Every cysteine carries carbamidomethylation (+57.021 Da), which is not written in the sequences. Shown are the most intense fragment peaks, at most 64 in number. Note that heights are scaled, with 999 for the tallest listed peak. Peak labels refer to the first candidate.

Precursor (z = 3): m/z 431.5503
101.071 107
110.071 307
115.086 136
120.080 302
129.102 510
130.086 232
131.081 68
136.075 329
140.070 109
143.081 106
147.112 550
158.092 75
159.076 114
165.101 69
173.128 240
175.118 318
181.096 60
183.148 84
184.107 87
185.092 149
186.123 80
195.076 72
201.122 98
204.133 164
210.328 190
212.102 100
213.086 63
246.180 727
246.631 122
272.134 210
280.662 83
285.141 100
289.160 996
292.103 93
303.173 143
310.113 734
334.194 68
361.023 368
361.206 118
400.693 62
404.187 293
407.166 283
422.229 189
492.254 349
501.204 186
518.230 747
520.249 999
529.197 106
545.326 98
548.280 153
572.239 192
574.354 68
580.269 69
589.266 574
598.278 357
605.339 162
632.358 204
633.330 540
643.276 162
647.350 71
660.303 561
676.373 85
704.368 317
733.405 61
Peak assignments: 175.118 [y1 +R], 289.160 [y2 +N], 404.187 [y3 +D], 518.230 [y4 +N], 589.266 [y5 +A], 660.303 [y6 +A], 310.113 [b3 +DGH], 407.166 [b4 +P], 520.249 [b5 +I], 633.330 [b6 +I], 704.368 [b7 +A], 158.092 [y1-NH3], 272.134 [y2-NH3], 501.204 [y4-NH3], 572.239 [y5-NH3], 643.276 [y6-NH3], 292.103 [b3-H2O], 492.254 [a5], 605.339 [a6], 676.373 [a7], 115.086 [internal AA-CO], 143.081 [internal AA], 110.071 [Imm-H]
Peptide matches:
- DGHPIIAANDNR | high
Modifications: none
Calculated mass: 1291.6269 Da
Error: +1.7 ppm
Share of listed intensity explained: 55%
Cleavages seen: 9 of 11
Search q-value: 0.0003
Source protein: receptor protein-tyrosine kinase (LOC116287949, A0A6P8H4Q2)
Protein positions: 2253-2264
Measured neutral mass: 1291.629 Da

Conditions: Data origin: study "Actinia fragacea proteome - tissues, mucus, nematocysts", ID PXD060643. Sample origin: Actinia fragacea. The sample: extract: SDT buffer protein extract, trypsin digest. For digestion, trypsin was used. The spectra were recorded on Q Exactive HF.